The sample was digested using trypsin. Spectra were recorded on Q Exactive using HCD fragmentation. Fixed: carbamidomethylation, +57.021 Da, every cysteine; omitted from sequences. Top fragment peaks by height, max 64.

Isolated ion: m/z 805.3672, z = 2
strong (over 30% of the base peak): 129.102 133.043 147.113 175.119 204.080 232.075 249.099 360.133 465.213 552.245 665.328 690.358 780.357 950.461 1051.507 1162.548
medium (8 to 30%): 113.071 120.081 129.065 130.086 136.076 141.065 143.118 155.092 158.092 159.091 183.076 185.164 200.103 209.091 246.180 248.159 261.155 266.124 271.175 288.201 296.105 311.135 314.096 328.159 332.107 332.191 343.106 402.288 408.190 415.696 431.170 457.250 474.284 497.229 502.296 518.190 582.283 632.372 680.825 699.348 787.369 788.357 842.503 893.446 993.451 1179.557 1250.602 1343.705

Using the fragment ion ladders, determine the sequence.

Taking the precursor at m/z 805.3672 with its charge of 2+, we get a neutral mass of 1608.720 Da.

y ions, from the C-terminus, starting at water plus a proton (19.018):
y1 147.113: +128.095 = K
y2 248.159: +101.046 = T
y3 408.190: +160.031 = C(+57.02)
y4 465.213: +57.023 = G
y5 552.245: +87.032 = S
y6 665.328: +113.083 = L/I
y7 780.357: +115.029 = D
y8 893.446: +113.089 = L/I
y9 950.461: +57.015 = G
y10 1051.507: +101.046 = T
y11 1179.557: +128.050 = Q
y12 1250.602: +71.045 = A
Last y ion to MH+: 359.13 = a gap, left open

In the b series, reading runs from the N-terminus and begins at a proton (1.007):
b2 232.075: +231.068 = a mass that would fit A + C(+57.02)
b3 360.133: +128.058 = Q
b4 431.170: +71.037 = A

Together the steps give <gap 231.068>QAQTGLDLSGCTK, with each open stretch written as its mass. Each L may be isoleucine.

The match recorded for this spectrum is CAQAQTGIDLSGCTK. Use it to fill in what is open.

The gap of 231.068 is C[Carbamidomethyl]A, calculated 231.068.
Calculated mass 1608.724 Da; observed 1608.720 Da.

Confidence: secure
Peak annotations: 129.10 is y1-18, 130.09 is y1-17, 133.04 is a1, 147.11 is y1, 200.10 is int. AQ, 204.08 is a2, 232.08 is b2, 248.16 is y2, 328.16 is int. QAQ, 343.11 is b3-17, 360.13 is b3, 408.19 is y3, 431.17 is b4, 465.21 is y4, 552.25 is y5, 665.33 is y6, 680.83 is y13-18^2+, 780.36 is y7, 893.45 is y8, 950.46 is y9, 1051.51 is y10, 1162.55 is y11-17, 1179.56 is y11, 1250.60 is y12